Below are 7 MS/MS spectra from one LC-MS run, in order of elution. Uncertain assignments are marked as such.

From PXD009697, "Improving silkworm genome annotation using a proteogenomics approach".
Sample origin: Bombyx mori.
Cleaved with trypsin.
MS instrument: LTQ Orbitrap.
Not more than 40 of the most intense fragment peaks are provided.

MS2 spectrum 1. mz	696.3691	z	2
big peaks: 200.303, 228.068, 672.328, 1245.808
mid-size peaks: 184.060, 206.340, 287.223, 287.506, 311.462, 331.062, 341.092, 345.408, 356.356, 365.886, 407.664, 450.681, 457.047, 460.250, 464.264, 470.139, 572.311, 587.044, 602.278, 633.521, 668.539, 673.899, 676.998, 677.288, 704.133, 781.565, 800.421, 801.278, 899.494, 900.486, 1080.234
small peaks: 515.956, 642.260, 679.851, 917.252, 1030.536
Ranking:
- TFIMVKPDGVQ(deam)R (very likely, 85%)
Interpreted peaks: 460.250 -> y4; 572.311 -> y10 2+; 672.328 -> y6; 800.421 -> y7; 899.494 -> y8; 1030.536 -> y9

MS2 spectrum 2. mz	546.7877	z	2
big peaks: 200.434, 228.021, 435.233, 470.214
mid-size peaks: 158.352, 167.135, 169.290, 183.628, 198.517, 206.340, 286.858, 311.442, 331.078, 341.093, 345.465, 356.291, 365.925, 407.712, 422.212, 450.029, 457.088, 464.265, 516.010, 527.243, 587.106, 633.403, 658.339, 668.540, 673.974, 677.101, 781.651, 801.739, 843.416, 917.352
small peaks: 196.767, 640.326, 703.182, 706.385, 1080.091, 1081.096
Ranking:
- GISQ(deam)SALPYR (long shot, 35%)
Interpreted peaks: 435.233 -> y3; 527.243 -> b6-H2O; 640.326 -> b7-H2O; 658.339 -> b7; 706.385 -> y6

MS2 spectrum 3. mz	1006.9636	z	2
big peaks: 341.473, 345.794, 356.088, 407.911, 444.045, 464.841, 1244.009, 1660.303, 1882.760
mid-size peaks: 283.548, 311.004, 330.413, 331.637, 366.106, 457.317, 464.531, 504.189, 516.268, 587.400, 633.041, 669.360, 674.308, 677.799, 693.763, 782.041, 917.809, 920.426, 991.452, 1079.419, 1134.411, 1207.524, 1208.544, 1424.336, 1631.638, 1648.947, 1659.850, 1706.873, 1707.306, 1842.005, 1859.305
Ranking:
- YIQATDLSEASQ(deam)EAVEEK at M+1 (toss-up, 50%)
- YIQ(deam)ATDLSEASQ(deam)EAVEEK (long shot, 10%)
A deamidated peptide is hard to tell from a heavier isotope of the unmodified one.
Interpreted peaks (top candidate): 674.308 -> b6-H2O; 920.426 -> y8; 991.452 -> y9; 1207.524 -> y11

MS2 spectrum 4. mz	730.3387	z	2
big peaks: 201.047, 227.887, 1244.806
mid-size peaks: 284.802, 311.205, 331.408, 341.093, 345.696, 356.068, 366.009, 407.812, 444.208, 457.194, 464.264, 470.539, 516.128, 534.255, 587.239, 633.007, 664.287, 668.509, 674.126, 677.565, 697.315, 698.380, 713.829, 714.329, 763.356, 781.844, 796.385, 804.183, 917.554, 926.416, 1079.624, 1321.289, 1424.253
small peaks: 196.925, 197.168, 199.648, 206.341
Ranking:
- GAQ(deam)LYYVDSEGTR (toss-up, 60%)
Interpreted peaks: 534.255 -> b5; 664.287 -> y6; 697.315 -> b6; 763.356 -> y7; 796.385 -> b7; 926.416 -> y8

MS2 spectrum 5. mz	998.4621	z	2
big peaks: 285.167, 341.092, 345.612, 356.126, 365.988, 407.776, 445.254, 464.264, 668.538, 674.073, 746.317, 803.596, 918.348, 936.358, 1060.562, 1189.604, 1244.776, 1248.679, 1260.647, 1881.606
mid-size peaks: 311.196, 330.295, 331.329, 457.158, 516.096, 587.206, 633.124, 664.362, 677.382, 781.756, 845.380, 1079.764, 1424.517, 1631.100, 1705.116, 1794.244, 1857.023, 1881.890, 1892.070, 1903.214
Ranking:
- ASC[+58.0055]IDSTAQ[+0.9840]PEAVFAAEVK (toss-up, 60%)
Interpreted peaks: 664.362 -> y6; 918.348 -> b9-H2O; 936.358 -> b9; 1060.562 -> y10; 1189.604 -> y11; 1260.647 -> y12

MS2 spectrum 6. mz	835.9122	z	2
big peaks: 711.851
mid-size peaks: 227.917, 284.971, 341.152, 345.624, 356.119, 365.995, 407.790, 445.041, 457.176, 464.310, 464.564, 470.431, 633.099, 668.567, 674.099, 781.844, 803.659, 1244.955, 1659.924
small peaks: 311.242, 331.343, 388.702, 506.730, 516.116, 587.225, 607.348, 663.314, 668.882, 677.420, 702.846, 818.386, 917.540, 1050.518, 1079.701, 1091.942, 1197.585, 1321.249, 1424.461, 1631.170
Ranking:
- FTPGAFTNQ(deam)IQ(deam)AAFR (long shot, 25%)
Interpreted peaks: 702.846 -> y13-H2O 2+; 711.851 -> y13 2+; 818.386 -> b8-H2O; 1050.518 -> y9; 1197.585 -> y10

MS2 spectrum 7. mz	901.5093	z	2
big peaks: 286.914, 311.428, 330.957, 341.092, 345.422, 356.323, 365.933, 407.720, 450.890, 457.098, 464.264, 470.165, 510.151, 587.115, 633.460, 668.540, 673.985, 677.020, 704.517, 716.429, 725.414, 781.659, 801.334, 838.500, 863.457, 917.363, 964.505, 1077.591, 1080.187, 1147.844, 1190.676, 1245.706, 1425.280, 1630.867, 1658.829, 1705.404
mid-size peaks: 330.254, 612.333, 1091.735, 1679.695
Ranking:
- ILAAGGEILTFDQ(deam)LALR (likely, 80%)
Interpreted peaks: 612.333 -> b7; 725.414 -> b8; 838.500 -> b9; 863.457 -> y7; 964.505 -> y8; 1077.591 -> y9; 1190.676 -> y10